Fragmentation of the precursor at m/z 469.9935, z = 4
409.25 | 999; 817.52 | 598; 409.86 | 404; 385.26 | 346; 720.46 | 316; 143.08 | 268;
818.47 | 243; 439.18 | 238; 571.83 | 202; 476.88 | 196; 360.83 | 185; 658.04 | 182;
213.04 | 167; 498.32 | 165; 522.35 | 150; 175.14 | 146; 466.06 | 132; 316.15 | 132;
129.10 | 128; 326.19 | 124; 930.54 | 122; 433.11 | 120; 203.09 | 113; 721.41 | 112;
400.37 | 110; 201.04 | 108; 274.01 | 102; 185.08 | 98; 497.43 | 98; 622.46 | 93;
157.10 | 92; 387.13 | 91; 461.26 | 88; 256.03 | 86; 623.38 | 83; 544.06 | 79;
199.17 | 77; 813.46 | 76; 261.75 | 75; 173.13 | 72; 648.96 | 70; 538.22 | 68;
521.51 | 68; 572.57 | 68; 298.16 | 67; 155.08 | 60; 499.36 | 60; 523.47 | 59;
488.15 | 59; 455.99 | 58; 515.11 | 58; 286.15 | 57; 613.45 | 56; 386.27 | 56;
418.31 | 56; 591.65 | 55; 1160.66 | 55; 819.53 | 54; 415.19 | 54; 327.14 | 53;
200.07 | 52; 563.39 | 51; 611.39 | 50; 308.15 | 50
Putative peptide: [+57.0215]-AASDIAMTELPPTHPIR
Match probability: 60%
Next best: AASDIAM[+57.0215]TELPPTHPIR (confidence 10%)
Too few site-determining ions to place the modification firmly.
Marked peaks under the best match: [(129.10, "b1"), (157.10, "y1-H2O"), (175.14, "y1"), (261.75, "y4++"), (360.83, "y6++"), (385.26, "y3"), (386.27, "y3 iso1"), (409.25, "y7++"), (409.86, "b8++"), (466.06, "y8++"), (522.35, "y4"), (523.47, "y4 iso1"), (571.83, "y10-H2O++"), (623.38, "y5"), (720.46, "y6"), (721.41, "y6 iso1"), (817.52, "y7"), (930.54, "y8"), (1160.66, "y10")]

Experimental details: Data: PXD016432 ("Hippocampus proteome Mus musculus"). Species of origin: Mus musculus. Digestion was done with trypsin. Fragmentation by HCD; spectra measured on Orbitrap Fusion ETD. The fragment scans are low resolution (about ±0.5 m/z).